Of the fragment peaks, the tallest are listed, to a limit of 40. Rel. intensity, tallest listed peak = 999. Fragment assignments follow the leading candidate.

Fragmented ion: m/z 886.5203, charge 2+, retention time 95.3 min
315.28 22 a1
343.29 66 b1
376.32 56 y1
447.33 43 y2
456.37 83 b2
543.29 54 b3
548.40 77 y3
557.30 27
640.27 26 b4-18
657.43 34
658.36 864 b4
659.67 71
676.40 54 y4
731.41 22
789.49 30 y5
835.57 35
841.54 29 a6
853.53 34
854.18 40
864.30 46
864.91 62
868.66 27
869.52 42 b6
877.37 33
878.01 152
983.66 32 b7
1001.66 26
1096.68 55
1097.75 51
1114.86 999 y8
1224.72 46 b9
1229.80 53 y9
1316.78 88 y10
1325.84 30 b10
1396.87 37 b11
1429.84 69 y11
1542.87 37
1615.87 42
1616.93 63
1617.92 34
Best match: (+229.16)-LLSDPNNLQTAK(+229.16), very strong, 99%
Chemical formula: C72[13C]8H136N18[15N]2O24; Theoretical neutral mass: 1771.0245 Da; Share of listed intensity explained: 76%; Bond coverage: 10 of 11; Protein match: methionine--tRNA ligase (PAPYR_783, A0ABQ8UUG6); Residues: 789-800; Order not shown by the fragments: P5-N6

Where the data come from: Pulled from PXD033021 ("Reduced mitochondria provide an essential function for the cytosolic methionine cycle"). The sample comes from Paratrimastix pyriformis. Sample details: material: cells; tmt channels: differential centrifugation subcellular fractions (LOPIT). Digestion of the proteins employed trypsin. Acquisition details: instrument Orbitrap Fusion, fragmentation CID. Low-resolution MS/MS; allow 0.5 m/z on fragment masses.